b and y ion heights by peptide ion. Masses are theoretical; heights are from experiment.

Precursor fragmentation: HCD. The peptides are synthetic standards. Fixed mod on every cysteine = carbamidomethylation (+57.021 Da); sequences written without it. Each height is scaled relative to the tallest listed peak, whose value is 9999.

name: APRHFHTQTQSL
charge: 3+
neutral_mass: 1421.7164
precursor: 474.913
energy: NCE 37
peak_mz: [110.0706, 132.1019, 169.0972, 219.1339, 325.1983, 373.6959, 424.2197, 462.2572, 488.2490, 538.7728, 602.8021, 609.3256, 746.3845, 847.4322, 975.4908]
y: [3247, 9999, 561, 6757, 2536, 5195, 5458, 3540, 8481, 3801, 1810, 7577, 8339, 1835, 763]
assignment: ["imm H", "y1", "b2", "y2", "b3", "b6++", "b7++", "b4", "b8++", "b9++", "b10++", "b5", "b6", "b7", "b8"]

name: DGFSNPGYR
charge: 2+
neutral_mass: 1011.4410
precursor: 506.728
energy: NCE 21
peak_mz: [173.0557, 175.1190, 246.6319, 303.6534, 320.1241, 338.1823, 347.1694, 395.2037, 407.1561, 420.7036, 449.2143, 492.2565, 521.1990, 606.2994, 618.2518, 693.3315, 838.3366, 840.3999, 897.4213]
y: [449, 489, 119, 137, 2798, 308, 146, 514, 1126, 2234, 263, 9999, 876, 3271, 95, 9047, 78, 1027, 26]
assignment: ["b2", "y1", "y4++", "y5++", "b3", "y2", "y6++", "y3", "b4", "y7++", "y8++", "y4", "b5", "y5", "b6", "y6", "b8", "y7", "y8"]

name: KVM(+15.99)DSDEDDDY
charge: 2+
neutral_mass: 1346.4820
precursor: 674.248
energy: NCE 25
peak_mz: [182.0812, 228.1707, 297.1081, 346.6496, 375.2061, 411.1709, 412.1351, 468.6844, 490.2330, 526.1979, 527.1620, 577.2650, 583.7113, 692.2920, 771.2315, 821.3345, 936.3615, 973.2905, 1051.3884, 1120.3259, 1166.4154]
y: [8564, 375, 3923, 45, 1828, 173, 449, 684, 957, 862, 339, 716, 1091, 1904, 73, 2944, 2480, 66, 4314, 144, 9999]
assignment: ["y1", "b2", "y2", "b6++", "b3", "b7++", "y3", "b8++", "b4", "b9++", "y4", "b5", "b10++", "b6", "y6", "b7", "b8", "y8", "b9", "y9", "b10"]

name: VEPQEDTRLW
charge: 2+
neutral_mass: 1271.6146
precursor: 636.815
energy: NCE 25
peak_mz: [205.0972, 229.1183, 318.1812, 326.1711, 454.2296, 474.2823, 478.2276, 522.7591, 534.7697, 575.3300, 583.2722, 587.2804, 690.3569, 819.3995, 947.4581, 955.4479, 1044.5109, 1068.5320, 1173.5535]
y: [96, 571, 51, 12, 18, 25, 19, 9999, 26, 212, 18, 85, 173, 474, 168, 34, 1156, 59, 16]
assignment: ["y1", "b2", "y2", "b3", "b4", "y3", "b8++", "y8++", "b9++", "y4", "b5", "y9++", "y5", "y6", "y7", "b8", "y8", "b9", "y9"]

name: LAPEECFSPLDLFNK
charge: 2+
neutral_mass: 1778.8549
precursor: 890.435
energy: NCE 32
peak_mz: [147.1128, 185.1284, 261.1557, 282.1812, 408.2242, 521.3082, 636.3351, 749.4192, 798.3741, 833.8927, 846.4720, 933.5040, 1080.5724, 1144.5343, 1240.6030, 1369.6456, 1498.6882, 1595.7410]
y: [1661, 1191, 5864, 259, 4292, 4079, 2389, 429, 9999, 808, 7465, 5517, 3318, 154, 3088, 2539, 920, 658]
assignment: ["y1", "b2", "y2", "b3", "y3", "y4", "y5", "y6", "y13++", "y14++", "y7", "y8", "y9", "b10", "y10", "y11", "y12", "y13"]

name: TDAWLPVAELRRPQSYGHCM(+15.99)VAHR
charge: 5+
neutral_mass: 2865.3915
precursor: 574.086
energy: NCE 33
peak_mz: [175.1190, 217.0819, 288.1190, 312.1779, 315.1630, 383.2150, 395.1783, 474.1983, 482.2834, 587.2824, 628.6458, 629.3188, 693.3571, 695.3391, 728.3618, 729.8219, 760.7128, 798.4074, 854.4407, 860.4339]
y: [3095, 9999, 2285, 756, 151, 2138, 1933, 522, 2208, 190, 341, 1160, 432, 459, 362, 285, 8202, 2695, 274, 671]
assignment: ["y1", "b2", "b3", "y2", "y5++", "y3", "y6++", "b4", "y4", "b5", "y15+++", "y5", "b18+++", "y17+++", "y18+++", "y12++", "y19+++", "y20+++", "b8", "y21+++"]

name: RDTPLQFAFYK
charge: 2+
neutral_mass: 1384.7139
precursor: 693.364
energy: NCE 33
peak_mz: [147.1128, 272.1353, 292.1635, 310.1761, 356.1928, 373.1830, 429.7271, 457.2445, 465.2456, 470.2358, 507.2764, 528.2817, 538.7798, 583.3198, 620.3115, 675.3501, 711.3784, 803.4086, 858.4468, 916.4927, 929.4839, 1013.5455, 1076.5524, 1114.5931, 1229.6201, 1239.6157]
y: [6308, 1572, 2036, 9999, 3308, 1019, 4987, 3942, 2990, 54, 67, 1827, 259, 2018, 112, 1538, 7636, 368, 3122, 110, 8036, 598, 8334, 407, 172, 2671]
assignment: ["y1", "b2", "b5++", "y2", "b6++", "b3", "b7++", "y3", "b8++", "b4", "y8++", "y4", "b9++", "b5", "b10++", "y5", "b6", "y6", "b7", "y7", "b8", "y8", "b9", "y9", "y10", "b10"]

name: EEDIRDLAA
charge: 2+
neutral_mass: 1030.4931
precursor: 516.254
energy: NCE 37
peak_mz: [161.0921, 259.0925, 374.1194, 379.6694, 545.3042, 643.3046, 658.3882, 758.3315, 773.4152, 871.4156, 902.4578, 942.4527]
y: [5683, 910, 270, 79, 4277, 633, 6933, 6708, 9999, 2558, 1476, 861]
assignment: ["y2", "b2", "b3", "b6++", "y5", "b5", "y6", "b6", "y7", "b7", "y8", "b8"]

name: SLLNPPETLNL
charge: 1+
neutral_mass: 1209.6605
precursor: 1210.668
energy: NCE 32
peak_mz: [201.1234, 246.1448, 314.2074, 428.2504, 525.3031, 686.3719, 783.4247, 852.4462, 965.5302]
y: [438, 174, 258, 193, 216, 705, 9999, 292, 175]
assignment: ["b2", "y2", "b3", "b4", "b5", "y6", "y7", "b8", "b9"]